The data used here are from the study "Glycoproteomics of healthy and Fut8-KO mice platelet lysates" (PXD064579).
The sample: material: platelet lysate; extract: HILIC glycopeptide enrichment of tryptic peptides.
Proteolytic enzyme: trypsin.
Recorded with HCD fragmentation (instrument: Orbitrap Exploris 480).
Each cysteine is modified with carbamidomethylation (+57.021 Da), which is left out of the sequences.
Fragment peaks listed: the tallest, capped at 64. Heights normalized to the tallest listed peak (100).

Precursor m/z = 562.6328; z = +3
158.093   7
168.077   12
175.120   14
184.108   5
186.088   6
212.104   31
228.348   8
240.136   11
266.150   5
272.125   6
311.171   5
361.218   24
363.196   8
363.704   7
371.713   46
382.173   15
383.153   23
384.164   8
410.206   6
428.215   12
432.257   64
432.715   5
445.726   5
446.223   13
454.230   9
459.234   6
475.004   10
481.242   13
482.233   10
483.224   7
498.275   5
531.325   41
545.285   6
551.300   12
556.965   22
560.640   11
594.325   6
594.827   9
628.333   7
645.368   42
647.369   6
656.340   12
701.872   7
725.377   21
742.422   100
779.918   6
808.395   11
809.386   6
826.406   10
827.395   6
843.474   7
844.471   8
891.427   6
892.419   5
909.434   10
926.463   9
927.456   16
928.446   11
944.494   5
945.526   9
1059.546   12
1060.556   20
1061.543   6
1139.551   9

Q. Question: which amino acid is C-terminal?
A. The residue is arginine (R).

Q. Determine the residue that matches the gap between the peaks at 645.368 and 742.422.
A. For a gap of 97.054, the match is proline (P), with residue mass 97.053.

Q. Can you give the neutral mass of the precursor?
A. In daltons, 1684.877, from (m/z − 1.00728) × 3.

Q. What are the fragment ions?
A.
y7+ 742.422
y4+ 432.257
y7++ 371.713
y6+ 645.368
y5+ 531.325
int(PN) 212.104
y3+ 361.218
b4-NH3+ 383.153
b4-H2O+ 382.173
y1+ 175.120
int(KDTT) 446.223
b5-H2O+ 481.242
b2-H2O+ 168.077
y10+ 1059.546
y11++ iso1 594.827
b9-H2O+ 926.463
a2+ 158.093
y8+ 843.474
b2+ 186.088
y11++ 594.325
int(GVD) 272.125
int(PN-CO) 184.108
int(PNV) 311.171

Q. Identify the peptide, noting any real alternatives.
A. QGVDVKDTTPNVASVR
How sure: 99%